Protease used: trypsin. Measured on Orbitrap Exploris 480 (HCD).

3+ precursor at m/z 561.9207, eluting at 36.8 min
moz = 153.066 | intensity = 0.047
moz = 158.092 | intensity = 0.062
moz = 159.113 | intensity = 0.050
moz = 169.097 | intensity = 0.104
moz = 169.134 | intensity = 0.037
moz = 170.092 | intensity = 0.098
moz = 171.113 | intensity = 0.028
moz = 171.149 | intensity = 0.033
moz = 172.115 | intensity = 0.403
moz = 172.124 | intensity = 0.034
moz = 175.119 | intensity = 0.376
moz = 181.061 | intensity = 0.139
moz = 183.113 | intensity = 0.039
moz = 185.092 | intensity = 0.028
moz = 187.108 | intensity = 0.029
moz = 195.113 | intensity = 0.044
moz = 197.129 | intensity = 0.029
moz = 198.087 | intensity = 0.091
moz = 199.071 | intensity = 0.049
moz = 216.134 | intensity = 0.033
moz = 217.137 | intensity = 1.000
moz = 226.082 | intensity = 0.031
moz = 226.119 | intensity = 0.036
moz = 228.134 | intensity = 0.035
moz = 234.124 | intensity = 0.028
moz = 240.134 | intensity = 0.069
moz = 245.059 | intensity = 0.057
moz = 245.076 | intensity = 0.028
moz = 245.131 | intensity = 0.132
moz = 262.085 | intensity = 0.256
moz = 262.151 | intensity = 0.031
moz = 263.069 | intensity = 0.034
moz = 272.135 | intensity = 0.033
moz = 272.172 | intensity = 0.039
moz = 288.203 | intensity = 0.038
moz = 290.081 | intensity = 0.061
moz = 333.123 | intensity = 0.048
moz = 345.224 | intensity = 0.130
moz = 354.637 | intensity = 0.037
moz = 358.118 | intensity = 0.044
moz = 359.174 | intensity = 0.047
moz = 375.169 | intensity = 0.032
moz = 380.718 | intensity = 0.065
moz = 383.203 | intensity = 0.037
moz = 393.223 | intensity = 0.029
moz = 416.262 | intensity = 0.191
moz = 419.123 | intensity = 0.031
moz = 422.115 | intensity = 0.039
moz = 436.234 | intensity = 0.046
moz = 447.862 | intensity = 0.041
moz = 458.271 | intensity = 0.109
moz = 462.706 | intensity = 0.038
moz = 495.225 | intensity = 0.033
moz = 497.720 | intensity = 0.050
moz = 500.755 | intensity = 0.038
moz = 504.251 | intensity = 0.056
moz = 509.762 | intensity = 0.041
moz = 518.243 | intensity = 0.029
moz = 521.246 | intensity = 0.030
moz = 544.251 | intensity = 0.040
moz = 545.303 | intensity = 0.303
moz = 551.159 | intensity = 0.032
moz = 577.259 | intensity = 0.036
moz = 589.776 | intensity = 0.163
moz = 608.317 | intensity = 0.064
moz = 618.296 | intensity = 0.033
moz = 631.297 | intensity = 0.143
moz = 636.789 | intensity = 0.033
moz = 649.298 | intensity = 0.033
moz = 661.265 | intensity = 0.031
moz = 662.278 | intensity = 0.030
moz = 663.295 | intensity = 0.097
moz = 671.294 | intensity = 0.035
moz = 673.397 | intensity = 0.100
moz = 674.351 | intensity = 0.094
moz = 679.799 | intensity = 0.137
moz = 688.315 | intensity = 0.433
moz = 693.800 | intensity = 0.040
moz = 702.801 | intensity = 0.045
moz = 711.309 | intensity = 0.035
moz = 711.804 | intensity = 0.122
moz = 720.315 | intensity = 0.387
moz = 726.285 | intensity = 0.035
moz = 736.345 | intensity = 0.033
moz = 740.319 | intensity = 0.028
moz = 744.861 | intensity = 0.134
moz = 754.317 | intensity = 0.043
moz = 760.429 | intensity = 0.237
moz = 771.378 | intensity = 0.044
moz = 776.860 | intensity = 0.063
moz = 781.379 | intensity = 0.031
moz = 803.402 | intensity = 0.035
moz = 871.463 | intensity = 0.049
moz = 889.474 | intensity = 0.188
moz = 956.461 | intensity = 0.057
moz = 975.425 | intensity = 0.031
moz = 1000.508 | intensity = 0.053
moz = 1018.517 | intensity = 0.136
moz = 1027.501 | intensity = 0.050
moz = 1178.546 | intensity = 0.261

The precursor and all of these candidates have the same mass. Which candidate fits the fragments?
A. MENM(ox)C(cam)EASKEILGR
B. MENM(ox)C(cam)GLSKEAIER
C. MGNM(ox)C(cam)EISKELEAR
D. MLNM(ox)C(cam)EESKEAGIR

The answer is D, MLNM(ox)C(cam)EESKEAGIR.

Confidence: 99%
Labelled peaks:
217.137: a2
688.315: y12-CH4SO++
720.315: y12++
175.119: y1
545.303: y5
1178.546: y10
262.085: internal NM(ox)
760.429: y7
416.262: y4
889.474: y8
589.776: y10++
631.297: y11-CH4SO++
1018.517: y9
744.861: y13-CH4SO++
245.131: b2
345.224: y3
711.804: y12-NH3++
673.397: y6
663.295: y11++
380.718: y7++
776.860: y13++
158.092: y1-NH3
290.081: internal C(cam)E
1000.508: y9-H2O
871.463: y8-H2O
359.174: b3
436.234: y8-H2O++
509.762: y9++
422.115: internal NM(ox)C(cam)
288.203: y2
500.755: y9-H2O++
228.134: internal LN
711.309: y12-H2O++
216.134: internal SK
375.169: internal LNM(ox)
551.159: internal NM(ox)C(cam)E
419.123: internal C(cam)EE
661.265: b11-H2O++
518.243: y13+++
171.113: internal GI